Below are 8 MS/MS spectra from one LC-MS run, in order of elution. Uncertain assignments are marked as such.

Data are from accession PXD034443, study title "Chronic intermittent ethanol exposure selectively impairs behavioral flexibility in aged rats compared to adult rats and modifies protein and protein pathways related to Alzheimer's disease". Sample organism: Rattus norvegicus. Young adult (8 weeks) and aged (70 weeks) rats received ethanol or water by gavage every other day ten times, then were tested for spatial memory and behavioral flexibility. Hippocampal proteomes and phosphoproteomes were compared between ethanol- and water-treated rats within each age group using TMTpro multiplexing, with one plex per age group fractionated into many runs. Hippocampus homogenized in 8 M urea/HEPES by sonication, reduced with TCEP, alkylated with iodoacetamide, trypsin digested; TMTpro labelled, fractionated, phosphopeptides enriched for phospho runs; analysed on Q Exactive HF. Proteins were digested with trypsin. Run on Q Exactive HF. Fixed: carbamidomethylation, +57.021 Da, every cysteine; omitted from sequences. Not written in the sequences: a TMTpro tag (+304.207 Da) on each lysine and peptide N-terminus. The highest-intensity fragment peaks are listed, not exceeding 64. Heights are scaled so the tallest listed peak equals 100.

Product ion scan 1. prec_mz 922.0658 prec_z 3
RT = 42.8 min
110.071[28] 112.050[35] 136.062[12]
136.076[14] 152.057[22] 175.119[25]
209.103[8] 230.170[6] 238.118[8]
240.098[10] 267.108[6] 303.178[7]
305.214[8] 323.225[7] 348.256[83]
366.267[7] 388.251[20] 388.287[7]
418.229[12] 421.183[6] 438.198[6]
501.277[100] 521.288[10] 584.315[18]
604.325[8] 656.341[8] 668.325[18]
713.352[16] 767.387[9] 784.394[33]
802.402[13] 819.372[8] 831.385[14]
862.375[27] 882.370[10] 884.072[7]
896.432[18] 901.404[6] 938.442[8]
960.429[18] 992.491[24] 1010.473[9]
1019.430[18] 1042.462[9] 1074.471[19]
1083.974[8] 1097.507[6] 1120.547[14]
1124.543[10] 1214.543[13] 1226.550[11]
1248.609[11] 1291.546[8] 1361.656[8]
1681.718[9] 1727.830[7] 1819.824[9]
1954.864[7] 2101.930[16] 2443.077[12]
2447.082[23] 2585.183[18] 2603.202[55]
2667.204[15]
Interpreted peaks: 175.119 y1 | 303.178 y2 | 501.277 y4 | 882.370 y7 | 1019.430 y8 | 521.288 b2 | 668.325 b3 | 831.385 b4 | 960.429 b5 | 1074.471 b6 | 584.315 y5-H3PO4 | 713.352 y6-H3PO4 | 784.394 y7-H3PO4 | 992.491 y9-H3PO4 | 1120.547 y10-H3PO4 | 1248.609 y11-H3PO4 | 604.325 b3-CH4SO | 767.387 b4-CH4SO | 896.432 b5-CH4SO | 1010.473 b6-CH4SO | 1097.507 b7-CH4SO | 1226.550 b8-CH4SO | 110.071 imm. H | 136.076 imm. Y | 305.214 intact tag
Plausible peptides:
- SEM(+15.99)YENSEQQQAHAET(+79.97)PTQR (confidence 0.99)

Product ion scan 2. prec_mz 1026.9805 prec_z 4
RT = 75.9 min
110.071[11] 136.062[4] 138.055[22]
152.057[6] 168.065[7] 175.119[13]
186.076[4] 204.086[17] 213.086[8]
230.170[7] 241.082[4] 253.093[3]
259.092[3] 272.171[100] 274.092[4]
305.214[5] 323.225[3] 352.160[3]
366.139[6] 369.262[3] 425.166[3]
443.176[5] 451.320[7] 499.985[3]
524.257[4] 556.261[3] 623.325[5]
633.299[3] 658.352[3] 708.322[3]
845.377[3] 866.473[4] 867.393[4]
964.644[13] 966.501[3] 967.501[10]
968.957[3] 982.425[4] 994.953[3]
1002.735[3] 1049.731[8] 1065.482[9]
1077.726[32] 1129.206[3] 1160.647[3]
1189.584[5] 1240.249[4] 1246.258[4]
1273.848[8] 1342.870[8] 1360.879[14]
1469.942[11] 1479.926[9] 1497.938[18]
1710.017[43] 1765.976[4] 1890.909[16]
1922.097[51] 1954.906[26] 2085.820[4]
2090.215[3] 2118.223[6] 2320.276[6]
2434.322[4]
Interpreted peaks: 175.119 y1 | 272.171 y2 | 524.257 y4 | 623.325 y5 | 867.393 y7 | 982.425 y8 | 369.262 b1²⁺ | 964.644 b3 | 1077.726 b4 | 1273.848 b6 | 1360.879 b7 | 1497.938 b8 | 499.985 b8³⁺ | 1710.017 b10 | 1922.097 b12 | 2118.223 b14 | 2320.276 b16 | 1160.647 b16²⁺ | 2434.322 b17 | 1240.249 b27³⁺ | 2085.820 y18-H3PO4 | 1342.870 b7-H2O | 1479.926 b8-H2O | 1049.731 a4 | 1469.942 a8 | 2090.215 a14 | 213.086 int(PD) | 253.093 int(HD) | 352.160 int(DVH) | 425.166 int(PDPD) | 633.299 int(PVSHPD) | 110.071 imm. H | 305.214 intact tag
Plausible peptides:
- KVQIPVSHPDPDPVSDNEDDS(+79.97)YDEDVHDPR (confidence 0.95)

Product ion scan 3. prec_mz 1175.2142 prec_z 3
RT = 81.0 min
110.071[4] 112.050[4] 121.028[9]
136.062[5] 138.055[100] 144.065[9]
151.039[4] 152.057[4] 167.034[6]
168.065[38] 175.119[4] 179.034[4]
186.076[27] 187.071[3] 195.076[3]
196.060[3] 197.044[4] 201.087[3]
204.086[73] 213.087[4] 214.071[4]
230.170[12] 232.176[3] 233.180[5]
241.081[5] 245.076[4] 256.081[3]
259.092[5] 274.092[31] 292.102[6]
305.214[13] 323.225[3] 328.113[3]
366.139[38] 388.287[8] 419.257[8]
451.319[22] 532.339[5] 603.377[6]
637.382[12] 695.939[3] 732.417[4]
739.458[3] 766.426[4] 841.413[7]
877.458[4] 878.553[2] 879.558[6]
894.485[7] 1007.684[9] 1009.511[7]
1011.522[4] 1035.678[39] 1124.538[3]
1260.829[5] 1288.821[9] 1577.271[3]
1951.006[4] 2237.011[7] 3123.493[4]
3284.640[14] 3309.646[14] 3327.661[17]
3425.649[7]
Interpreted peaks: 451.319 y1 | 637.382 y3 | 766.426 y4 | 894.485 y5 | 1009.511 y6 | 1124.538 y7 | 419.257 b1 | 532.339 b2 | 603.377 b3 | 1035.678 b4 | 1288.821 b7 | 877.458 y5-NH3 | 1007.684 a4 | 1260.829 a7 | 305.214 intact tag
Plausible peptides:
- NLAKPGVTS(+79.97)TSDS(+79.97)EEDDDQEGEK (confidence 0.15)
- NLAKPGVTS(+79.97)TS(+79.97)DSEEDDDQEGEK (confidence 0.15)
- NLAKPGVTSTS(+79.97)DS(+79.97)EEDDDQEGEK (confidence 0.15)
- NLAKPGVT(+79.97)STS(+79.97)DSEEDDDQEGEK (confidence 0.10)
Localization is not certain.

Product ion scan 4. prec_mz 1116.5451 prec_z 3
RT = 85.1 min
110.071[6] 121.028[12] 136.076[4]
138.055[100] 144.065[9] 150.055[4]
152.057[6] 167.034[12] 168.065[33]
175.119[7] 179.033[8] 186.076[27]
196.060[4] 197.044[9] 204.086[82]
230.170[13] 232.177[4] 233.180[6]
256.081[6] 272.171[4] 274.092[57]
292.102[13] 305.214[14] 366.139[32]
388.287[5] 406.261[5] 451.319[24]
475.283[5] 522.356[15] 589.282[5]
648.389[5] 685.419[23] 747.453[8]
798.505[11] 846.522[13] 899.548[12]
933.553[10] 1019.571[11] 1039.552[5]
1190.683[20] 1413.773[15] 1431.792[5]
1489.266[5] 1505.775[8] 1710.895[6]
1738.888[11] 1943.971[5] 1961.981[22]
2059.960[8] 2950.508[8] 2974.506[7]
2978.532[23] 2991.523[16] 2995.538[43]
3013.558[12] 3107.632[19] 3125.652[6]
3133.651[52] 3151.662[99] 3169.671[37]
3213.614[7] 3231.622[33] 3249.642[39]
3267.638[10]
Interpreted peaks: 451.319 y1 | 522.356 y2 | 685.419 y3 | 798.505 y4 | 899.548 y5 | 1190.683 y8 | 406.261 b1 | 1413.773 y11-H3PO4 | 475.283 b2-H3PO4 | 1738.888 b14-H3PO4 | 2059.960 b17-H3PO4 | 110.071 imm. H | 136.076 imm. Y | 305.214 intact tag
Plausible peptides:
- TS(+79.97)SESIYSRPGSSIPGS(+79.97)PGHTIYAK (confidence 0.30)
- TSS(+79.97)ESIYSRPGSSIPGS(+79.97)PGHTIYAK (confidence 0.15)
- TS(+79.97)SES(+79.97)IYSRPGSSIPGSPGHTIYAK (confidence 0.05)
- TS(+79.97)S(+79.97)ESIYSRPGSSIPGSPGHTIYAK (confidence 0.05)
Localization is not certain.

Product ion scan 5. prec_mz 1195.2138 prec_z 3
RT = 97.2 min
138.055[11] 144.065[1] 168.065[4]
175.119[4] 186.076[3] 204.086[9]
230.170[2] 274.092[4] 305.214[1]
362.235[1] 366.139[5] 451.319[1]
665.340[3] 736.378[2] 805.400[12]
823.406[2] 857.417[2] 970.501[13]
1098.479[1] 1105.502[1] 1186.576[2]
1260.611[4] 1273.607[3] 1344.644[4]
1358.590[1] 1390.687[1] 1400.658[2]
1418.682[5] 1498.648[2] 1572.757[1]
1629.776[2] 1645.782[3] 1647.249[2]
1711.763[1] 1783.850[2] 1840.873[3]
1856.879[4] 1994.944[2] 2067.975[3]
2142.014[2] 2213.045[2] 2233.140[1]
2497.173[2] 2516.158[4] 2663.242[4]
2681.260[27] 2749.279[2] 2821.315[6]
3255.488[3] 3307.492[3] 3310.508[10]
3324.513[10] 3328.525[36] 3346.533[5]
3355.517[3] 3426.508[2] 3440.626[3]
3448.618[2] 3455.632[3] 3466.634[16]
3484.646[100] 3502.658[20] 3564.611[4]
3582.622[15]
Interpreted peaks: 175.119 y1 | 857.417 y7 | 970.501 y8 | 1186.576 y10 | 1273.607 y11 | 1344.644 y12 | 1645.782 y15 | 1856.879 y18 | 2067.975 y21 | 2497.173 y25 | 2681.260 y27 | 362.235 b1 | 665.340 b4 | 736.378 b5 | 1358.590 b10 | 2663.242 y27-H2O | 2821.315 y29-H3PO4 | 805.400 b6-H3PO4 | 1260.611 b10-H3PO4 | 1418.682 b12-H3PO4 | 1498.648 b12-H2O | 1572.757 b14-H3PO4 | 1629.776 b15-H3PO4 | 1783.850 b17-H3PO4 | 1840.873 b18-H3PO4 | 1994.944 b20-H3PO4 | 2142.014 b21-H3PO4 | 2213.045 b22-H3PO4 | 2516.158 b25-H3PO4 | 305.214 intact tag
Plausible peptides:
- GSSEAS(+79.97)PSRDASPGGPGGPGFASTDISMYTLSR (confidence 0.85)
- GSSEASPS(+79.97)RDASPGGPGGPGFASTDISMYTLSR (confidence 0.10)
Localization is not certain.

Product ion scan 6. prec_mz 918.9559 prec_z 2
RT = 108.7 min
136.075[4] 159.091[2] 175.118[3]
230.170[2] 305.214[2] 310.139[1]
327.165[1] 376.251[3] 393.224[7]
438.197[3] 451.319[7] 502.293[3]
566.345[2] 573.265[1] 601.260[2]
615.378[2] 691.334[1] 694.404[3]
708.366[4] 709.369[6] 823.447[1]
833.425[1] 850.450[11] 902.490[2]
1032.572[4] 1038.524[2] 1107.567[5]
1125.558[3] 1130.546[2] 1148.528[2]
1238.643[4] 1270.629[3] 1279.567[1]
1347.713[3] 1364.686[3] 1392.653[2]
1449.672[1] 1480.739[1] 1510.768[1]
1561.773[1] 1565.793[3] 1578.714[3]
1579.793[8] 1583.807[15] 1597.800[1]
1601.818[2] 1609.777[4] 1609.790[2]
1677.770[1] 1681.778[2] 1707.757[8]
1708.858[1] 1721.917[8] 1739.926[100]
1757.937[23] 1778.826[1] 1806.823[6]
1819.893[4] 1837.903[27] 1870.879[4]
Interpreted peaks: 175.118 y1 | 393.224 y3 | 708.366 y6 | 376.251 b1 | 691.334 y6-NH3 | 502.293 b3-H3PO4 | 615.378 b4-H3PO4 | 305.214 intact tag
Plausible peptides:
- AGS(+79.97)ISTLDSLDFAR (confidence 0.65)
- AGSIS(+79.97)TLDSLDFAR (confidence 0.20)
- AGSIST(+79.97)LDSLDFAR (confidence 0.05)
Localization is not certain.

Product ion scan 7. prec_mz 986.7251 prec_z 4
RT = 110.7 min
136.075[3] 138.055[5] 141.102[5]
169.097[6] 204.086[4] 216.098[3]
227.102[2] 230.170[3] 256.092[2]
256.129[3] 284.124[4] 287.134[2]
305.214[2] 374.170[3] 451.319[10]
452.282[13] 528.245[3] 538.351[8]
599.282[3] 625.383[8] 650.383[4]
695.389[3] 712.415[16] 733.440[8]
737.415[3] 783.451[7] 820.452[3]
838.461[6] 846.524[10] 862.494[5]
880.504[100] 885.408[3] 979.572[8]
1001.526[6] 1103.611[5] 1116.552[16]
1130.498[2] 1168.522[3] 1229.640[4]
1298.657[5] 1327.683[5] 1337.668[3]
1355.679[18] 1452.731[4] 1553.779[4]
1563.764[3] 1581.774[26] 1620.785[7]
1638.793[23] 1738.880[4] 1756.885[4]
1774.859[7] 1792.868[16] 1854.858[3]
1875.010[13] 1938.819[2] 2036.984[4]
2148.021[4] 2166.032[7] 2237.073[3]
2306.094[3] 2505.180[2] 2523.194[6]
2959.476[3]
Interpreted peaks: 451.319 y1 | 538.351 y2 | 625.383 y3 | 712.415 y4 | 783.451 y5 | 880.504 y6 | 979.572 y7 | 452.282 b1 | 650.383 b3 | 737.415 b4 | 838.461 b5 | 1001.526 b6 | 1116.552 b7 | 1229.640 b8 | 695.389 y4-NH3 | 862.494 y6-H2O | 820.452 b5-H2O | 1298.657 b9-H3PO4 | 1355.679 b10-H3PO4 | 1452.731 b11-H3PO4 | 1581.774 b12-H3PO4 | 1638.793 b13-H3PO4 | 1792.868 b15-H3PO4 | 2036.984 b17-H3PO4 | 2166.032 b18-H3PO4 | 2237.073 b19-H3PO4 | 2523.194 b22-H3PO4 | 141.102 int(PA-CO) | 169.097 int(PA) | 216.098 int(SQ) | 227.102 int(PE) | 256.129 int(PAS) | 284.124 int(GPE) | 287.134 int(ASQ) | 374.170 int(PFE) | 528.245 int(PGPFE) | 599.282 int(PGPFEA) | 136.075 imm. Y | 305.214 intact tag
Plausible peptides:
- FPTSTYDLS(+79.97)GPEGPGPFEASQAADSAVPASSSK (confidence 0.99)

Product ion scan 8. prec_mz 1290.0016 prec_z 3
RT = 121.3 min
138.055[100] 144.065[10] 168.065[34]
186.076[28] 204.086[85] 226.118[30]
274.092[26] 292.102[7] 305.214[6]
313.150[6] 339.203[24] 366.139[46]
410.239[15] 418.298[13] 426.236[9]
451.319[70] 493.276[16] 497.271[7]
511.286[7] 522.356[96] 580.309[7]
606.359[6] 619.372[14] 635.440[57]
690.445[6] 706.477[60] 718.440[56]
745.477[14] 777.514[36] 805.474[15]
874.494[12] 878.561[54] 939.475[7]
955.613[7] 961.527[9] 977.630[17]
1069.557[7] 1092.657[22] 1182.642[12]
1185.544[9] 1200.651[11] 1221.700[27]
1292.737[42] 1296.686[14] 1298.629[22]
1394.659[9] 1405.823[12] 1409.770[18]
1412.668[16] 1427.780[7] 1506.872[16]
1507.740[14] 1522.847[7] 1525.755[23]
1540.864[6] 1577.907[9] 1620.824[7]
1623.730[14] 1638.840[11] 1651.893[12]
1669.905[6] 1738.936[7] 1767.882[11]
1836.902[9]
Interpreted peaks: 451.319 y1 | 522.356 y2 | 635.440 y3 | 706.477 y4 | 777.514 y5 | 878.561 y6 | 977.630 y7 | 1092.657 y8 | 1221.700 y9 | 1292.737 y10 | 1405.823 y11 | 1506.872 y12 | 1577.907 y13 | 418.298 b1 | 619.372 b3 | 718.440 b4 | 805.474 b5 | 1623.730 b12 | 874.494 b6-H3PO4 | 961.527 b7-H3PO4 | 1185.544 b9-H3PO4 | 1298.629 b10-H3PO4 | 1412.668 b11-H3PO4 | 1525.755 b12-H3PO4 | 1638.840 b13-H3PO4 | 1767.882 b14-H3PO4 | 690.445 a4 | 226.118 int(PQ) | 313.150 int(SPQ) | 339.203 int(PQL) | 410.239 int(PQLA) | 426.236 int(SPQL) | 511.286 int(PQLAT) | 305.214 intact tag
Plausible peptides:
- LSNVSS(+79.97)SGS(+79.97)INLLESPQLATLAEDVTAALAK (confidence 0.50)
- LSNVSSS(+79.97)GS(+79.97)INLLESPQLATLAEDVTAALAK (confidence 0.45)
Localization is not certain.